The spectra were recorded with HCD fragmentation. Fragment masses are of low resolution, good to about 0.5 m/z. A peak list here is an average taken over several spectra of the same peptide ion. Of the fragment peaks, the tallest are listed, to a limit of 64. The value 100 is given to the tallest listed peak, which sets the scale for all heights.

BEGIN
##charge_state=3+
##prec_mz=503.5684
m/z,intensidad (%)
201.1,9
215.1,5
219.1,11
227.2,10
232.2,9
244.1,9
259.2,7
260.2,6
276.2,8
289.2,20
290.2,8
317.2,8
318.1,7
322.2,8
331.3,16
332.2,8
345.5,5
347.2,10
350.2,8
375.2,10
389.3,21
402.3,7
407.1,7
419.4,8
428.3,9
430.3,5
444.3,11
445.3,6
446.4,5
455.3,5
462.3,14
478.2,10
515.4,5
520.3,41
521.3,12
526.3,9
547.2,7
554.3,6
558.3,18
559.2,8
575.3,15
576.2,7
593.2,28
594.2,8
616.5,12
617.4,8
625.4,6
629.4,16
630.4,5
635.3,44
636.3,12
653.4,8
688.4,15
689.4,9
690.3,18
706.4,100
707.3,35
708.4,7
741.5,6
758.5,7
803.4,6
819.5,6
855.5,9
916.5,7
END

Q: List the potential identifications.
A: MSMQDPIADMLTR 99%

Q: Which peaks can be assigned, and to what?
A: y2 276.2; y3 389.3; y4 520.3; y5 635.3; y6 706.4; y7 819.5; y8 916.5; b2 219.1; b3 350.2; b4 478.2; b5 593.2; b6 690.3; b7 803.4; y2-NH3 259.2; y6-H2O 688.4; b2-H2O 201.1; b5-H2O 575.3; a3 322.2; y4 iso1 521.3; b5 iso1 594.2; y5 iso1 636.3; y6 iso1 707.3

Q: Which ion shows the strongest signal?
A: Ion y6 is the peak at m/z 706.4: the last 6 residues (ADMLTR), charge 1+.